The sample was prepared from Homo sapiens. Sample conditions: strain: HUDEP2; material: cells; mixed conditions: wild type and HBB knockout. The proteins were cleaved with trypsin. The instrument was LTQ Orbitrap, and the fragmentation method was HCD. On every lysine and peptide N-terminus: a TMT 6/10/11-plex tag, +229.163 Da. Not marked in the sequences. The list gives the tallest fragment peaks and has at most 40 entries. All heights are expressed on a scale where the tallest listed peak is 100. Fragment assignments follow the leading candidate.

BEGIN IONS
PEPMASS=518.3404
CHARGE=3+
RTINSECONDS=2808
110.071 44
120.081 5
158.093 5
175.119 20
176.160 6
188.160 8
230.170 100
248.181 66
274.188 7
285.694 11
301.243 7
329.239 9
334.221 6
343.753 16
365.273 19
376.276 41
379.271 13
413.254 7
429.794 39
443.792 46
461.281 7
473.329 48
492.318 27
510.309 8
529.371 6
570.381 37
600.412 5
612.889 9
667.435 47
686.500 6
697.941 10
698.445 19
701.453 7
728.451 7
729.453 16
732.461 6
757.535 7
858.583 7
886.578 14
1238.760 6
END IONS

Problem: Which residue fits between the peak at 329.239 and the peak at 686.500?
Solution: The interval measures 357.261 and matches lysine (K) with a TMT 6/10/11-plex tag, residue mass 357.258.

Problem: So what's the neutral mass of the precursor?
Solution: It is 1551.999 Da, since (m/z − 1.00728) × 3 gives that value.

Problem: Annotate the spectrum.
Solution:
  376.276 y1 +K
  473.329 y2 +P
  570.381 y3 +P
  285.694 y3++
  667.435 y4 +P
  334.221 y4++
  612.889 y7++ +KAE
  329.239 b1 +V
  686.500 b2 +K
  343.753 b2++
  757.535 b3 +A
  379.271 b3++
  886.578 b4 +E
  443.792 b4++
  492.318 b5++ +P
  301.243 a1
  858.583 a4
  230.170 whole tag

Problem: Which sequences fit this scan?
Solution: VKAEPPPK
Probability: 0.99